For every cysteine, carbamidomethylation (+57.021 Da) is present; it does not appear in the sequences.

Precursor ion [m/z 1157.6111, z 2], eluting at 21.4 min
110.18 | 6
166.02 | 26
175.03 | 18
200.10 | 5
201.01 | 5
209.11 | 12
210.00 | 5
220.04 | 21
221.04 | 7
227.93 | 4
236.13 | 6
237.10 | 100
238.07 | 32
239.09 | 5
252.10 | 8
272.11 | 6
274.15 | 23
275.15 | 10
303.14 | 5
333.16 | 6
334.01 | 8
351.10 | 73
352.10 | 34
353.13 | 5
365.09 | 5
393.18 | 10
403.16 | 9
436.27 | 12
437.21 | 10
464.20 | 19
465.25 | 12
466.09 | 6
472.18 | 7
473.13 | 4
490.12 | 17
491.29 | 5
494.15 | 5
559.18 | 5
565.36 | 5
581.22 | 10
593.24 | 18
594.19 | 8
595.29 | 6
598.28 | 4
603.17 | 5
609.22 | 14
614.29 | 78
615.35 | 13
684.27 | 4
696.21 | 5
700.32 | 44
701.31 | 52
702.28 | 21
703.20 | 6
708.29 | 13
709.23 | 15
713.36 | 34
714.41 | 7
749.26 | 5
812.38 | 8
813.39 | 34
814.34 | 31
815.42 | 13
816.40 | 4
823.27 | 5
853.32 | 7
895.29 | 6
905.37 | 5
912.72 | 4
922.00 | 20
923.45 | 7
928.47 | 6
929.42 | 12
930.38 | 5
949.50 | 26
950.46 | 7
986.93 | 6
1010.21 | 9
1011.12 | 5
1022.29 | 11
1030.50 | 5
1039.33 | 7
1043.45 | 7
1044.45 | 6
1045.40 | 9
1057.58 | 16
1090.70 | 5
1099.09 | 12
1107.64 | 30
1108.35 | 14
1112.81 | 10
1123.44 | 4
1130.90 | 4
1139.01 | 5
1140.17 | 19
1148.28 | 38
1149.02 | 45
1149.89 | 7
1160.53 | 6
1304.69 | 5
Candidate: TVAAEHSAQDLEIHVVPTLQR (0.99)
Mods: none
Chemical formula: C100H164N30O33
Matched intensity: 26%
Cleavages seen: 13 of 20
Source protein: Serine/threonine-protein phosphatase PP2A 65 kDa regulatory subunit (Pp2A-29B, P36179)
Position in protein: 116-136
Observed mass: 2313.208 Da
Residues the ladder does not order: T1-V2, A4-E5, S7-Q9, E12-I13, P17-L19
Identified fragments:
mz,ion
175.03,y1 +R
303.14,y2 +Q
614.29,y5 +PTL
713.36,y6 +V
812.38,y7 +V
949.50,y8 +H
1304.69,y11 +LEI
922.00,y16++
1022.29,y18++ +AE
1057.58,y19++ +A
272.11,b3 +TVA
472.18,b5 +AE
609.22,b6 +H
895.29,b9 +SAQ
1010.21,b10 +D
1123.44,b11 +L
749.26,b8-H2O
581.22,a6
1149.02,p-H2O++
110.18,H immonium
615.35,y5 isotope
714.41,y6 isotope
950.46,y8 isotope
1011.12,b10 isotope

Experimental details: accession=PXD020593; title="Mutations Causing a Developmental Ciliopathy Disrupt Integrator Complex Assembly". The study's record names Drosophila melanogaster and Homo sapiens. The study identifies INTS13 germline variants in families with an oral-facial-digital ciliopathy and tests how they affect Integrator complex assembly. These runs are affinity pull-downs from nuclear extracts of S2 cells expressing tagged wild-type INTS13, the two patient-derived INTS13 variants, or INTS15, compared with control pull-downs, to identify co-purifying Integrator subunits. Digested with trypsin. Mass spectrometer used: Orbitrap Fusion. Fragment masses are of low resolution, good to about 0.5 m/z.